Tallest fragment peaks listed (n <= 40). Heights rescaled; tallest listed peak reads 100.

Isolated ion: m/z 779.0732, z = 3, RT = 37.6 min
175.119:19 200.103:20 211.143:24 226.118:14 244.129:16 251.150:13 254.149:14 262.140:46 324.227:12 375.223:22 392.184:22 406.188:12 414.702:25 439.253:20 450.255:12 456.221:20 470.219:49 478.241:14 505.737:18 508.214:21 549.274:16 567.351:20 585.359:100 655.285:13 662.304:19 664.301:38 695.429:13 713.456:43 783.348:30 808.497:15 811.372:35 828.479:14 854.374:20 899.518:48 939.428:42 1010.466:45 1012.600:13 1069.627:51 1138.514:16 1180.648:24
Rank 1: [Carbamidomethyl]-VPSHADFQAQQGLADKPLIDK
Assignment confidence: 70%
Runners-up: other - 30%
Observed mass: 2334.198 Da
Peak labels:
585.36,y5
1069.63,y10
470.22,b8^2
899.52,y8
262.14,y2
1010.47,b9
713.46,y6
939.43,b8
664.30,b6
811.37,b7
1180.65,y11-NH3
211.14,int(PL)
375.22,y3
508.21,int(PSHAD)
567.35,y5-H2O
456.22,int(QAQQ)
439.25,int(PLID)
200.10,int(QA)
662.30,b12^2
505.74,b9^2
549.27,b5
1138.51,b10
244.13,y2-H2O
254.15,b2
478.24,b4
828.48,y7
655.29,int(PSHADF)
1012.60,y9
406.19,b7^2
324.23,int(PLI)

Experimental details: Taxon: Escherichia coli. Enzymatic digestion was performed using trypsin. Note that the data were acquired on Q Exactive with HCD fragmentation.